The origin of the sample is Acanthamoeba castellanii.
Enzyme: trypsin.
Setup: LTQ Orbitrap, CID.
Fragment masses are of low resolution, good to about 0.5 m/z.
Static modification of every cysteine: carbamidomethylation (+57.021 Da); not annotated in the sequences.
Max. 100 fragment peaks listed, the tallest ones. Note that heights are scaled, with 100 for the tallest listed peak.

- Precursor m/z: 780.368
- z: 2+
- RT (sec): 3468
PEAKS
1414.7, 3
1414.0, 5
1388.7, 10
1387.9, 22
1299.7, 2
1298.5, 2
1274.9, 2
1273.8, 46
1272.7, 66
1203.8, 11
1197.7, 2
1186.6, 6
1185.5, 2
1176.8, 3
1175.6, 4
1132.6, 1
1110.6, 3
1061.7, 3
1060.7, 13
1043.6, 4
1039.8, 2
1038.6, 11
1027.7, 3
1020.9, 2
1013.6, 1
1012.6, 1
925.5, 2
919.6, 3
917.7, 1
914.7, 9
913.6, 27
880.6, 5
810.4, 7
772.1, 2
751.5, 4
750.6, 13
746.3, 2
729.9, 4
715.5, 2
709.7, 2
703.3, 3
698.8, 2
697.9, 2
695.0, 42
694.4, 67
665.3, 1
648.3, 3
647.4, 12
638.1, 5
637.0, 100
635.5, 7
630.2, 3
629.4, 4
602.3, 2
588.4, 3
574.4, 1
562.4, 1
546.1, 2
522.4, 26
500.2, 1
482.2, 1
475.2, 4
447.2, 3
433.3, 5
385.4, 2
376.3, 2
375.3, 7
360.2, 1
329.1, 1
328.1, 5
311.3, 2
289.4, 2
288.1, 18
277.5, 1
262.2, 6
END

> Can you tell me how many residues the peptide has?
Residues: 13.

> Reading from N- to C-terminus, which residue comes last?
Lysine, written K.

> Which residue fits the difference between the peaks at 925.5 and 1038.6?
Gap: 113.1 | Match: leucine or isoleucine (L/I) | Residue mass: 113.1

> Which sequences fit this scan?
{"TADPDFYDIFIDK": 0.99}

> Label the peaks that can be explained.
262.2: y2+, 288.1: b3+, 375.3: y3+, 376.3: y3+ M+1, 522.4: y4+, 588.4: y9++, 629.4: b6-H2O+, 635.5: y5+, 637.0: y10++, 647.4: b6+, 648.3: b6+ M+1, 694.4: y11++, 729.9: y12++, 750.6: y6+, 751.5: y6+ M+1, 810.4: b7+, 913.6: y7+, 914.7: y7+ M+1, 925.5: b8+, 1038.6: b9+, 1043.6: y8-NH3+, 1060.7: y8+, 1061.7: y8+ M+1, 1175.6: y9+, 1176.8: y9+ M+1, 1272.7: y10+, 1273.8: y10+ M+1, 1387.9: y11+, 1388.7: y11+ M+1

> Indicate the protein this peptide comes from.
Inosineuridine preferring nucleoside hydrolase family protein (ACA1_101060, L8GG65), residues 321 to 333.